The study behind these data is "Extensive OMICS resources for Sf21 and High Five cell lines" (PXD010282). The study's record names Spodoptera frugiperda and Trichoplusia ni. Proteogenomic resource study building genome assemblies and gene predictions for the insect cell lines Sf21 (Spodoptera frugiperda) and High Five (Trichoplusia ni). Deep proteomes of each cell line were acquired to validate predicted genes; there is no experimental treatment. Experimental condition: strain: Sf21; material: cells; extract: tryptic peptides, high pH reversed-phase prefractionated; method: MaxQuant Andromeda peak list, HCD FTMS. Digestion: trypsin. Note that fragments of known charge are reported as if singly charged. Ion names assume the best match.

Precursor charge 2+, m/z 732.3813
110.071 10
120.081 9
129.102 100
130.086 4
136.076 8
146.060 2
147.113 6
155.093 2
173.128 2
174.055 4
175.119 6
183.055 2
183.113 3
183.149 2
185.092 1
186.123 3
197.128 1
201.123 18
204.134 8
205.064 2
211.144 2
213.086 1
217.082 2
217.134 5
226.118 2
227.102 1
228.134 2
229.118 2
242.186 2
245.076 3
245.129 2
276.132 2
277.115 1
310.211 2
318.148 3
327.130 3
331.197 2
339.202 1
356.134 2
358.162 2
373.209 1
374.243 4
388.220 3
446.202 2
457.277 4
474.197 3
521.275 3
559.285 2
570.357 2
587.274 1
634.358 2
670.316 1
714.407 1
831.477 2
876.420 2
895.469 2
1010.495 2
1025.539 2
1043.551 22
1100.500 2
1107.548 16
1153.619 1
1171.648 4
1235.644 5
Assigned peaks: 147.113 is y1, 204.134 is y2, 374.243 is y4, 521.275 is y5, 634.358 is y6, 895.469 is y8, 1010.495 is y9, 1107.548 is y10, 1235.644 is y11, 229.118 is b2, 129.102 is y1-H2O, 130.086 is y1-NH3, 186.123 is y2-H2O, 457.277 is y5-CH4SO, 570.357 is y6-CH4SO, 831.477 is y8-CH4SO, 1043.551 is y10-CH4SO, 1171.648 is y11-CH4SO, 339.202 is b3-H2O, 201.123 is a2, 228.134 is int(GLG), 318.148 is int(LM(+15.99)G), 327.130 is int(PDN), 474.197 is int(PDNF), 120.081 is imm. F
Top hit: DIKPDNFLM(+15.99)GLGK
Match probability: 0.99
PTMs: oxidation on M9
Calculated mass: 1462.7490 Da
Mass error: -0.7 ppm
Explained intensity: 71%
Bonds covered: 9 of 12
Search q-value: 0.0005
Residues the ladder does not order: D1-I2, N6-F7, G10-L11